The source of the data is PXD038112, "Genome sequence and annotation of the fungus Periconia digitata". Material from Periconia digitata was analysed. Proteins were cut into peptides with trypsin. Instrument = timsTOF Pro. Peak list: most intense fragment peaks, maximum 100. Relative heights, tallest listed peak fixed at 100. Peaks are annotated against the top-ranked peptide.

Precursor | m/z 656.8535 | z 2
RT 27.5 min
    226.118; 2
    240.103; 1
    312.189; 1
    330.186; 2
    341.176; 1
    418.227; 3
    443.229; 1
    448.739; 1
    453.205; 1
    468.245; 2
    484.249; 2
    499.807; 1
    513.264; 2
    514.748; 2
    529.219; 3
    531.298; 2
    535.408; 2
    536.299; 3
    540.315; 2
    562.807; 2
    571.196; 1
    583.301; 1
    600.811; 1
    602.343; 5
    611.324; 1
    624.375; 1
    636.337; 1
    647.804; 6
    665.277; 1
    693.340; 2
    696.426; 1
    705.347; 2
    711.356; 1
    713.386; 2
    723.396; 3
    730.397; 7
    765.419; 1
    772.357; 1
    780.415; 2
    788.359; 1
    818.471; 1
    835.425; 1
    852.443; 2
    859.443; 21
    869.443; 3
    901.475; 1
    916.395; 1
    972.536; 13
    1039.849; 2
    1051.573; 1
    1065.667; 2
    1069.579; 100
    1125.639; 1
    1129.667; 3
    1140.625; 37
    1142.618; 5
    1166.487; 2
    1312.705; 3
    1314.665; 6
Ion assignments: {"418.227": "y(4)+", "531.298": "y(5)+ +L", "602.343": "y(6)+ +A", "730.397": "y(7)+ +Q", "859.443": "y(8)+ +E", "972.536": "y(9)+ +I", "1069.579": "y(10)+ +P", "1140.625": "y(11)+ +A", "341.176": "b(4)+", "583.301": "b(6)+ +IE", "711.356": "b(7)+ +Q", "713.386": "y(7)-NH3+", "1051.573": "y(10)-H2O+", "226.118": "b(3)-H2O+", "693.340": "b(7)-H2O+"}
Peptide call: ATAPIEQALAEAK [99%]
Molecular formula: C57H97N15O20
Monoisotopic mass: 1311.7034 Da
Cleavages seen: 8 of 12
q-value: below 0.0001
From protein: Heat shock protein Hsp88 (PDIGIT_LOCUS334, A0A9W4U1M1)
Species: Periconia digitata
Measured neutral mass: 1311.692 Da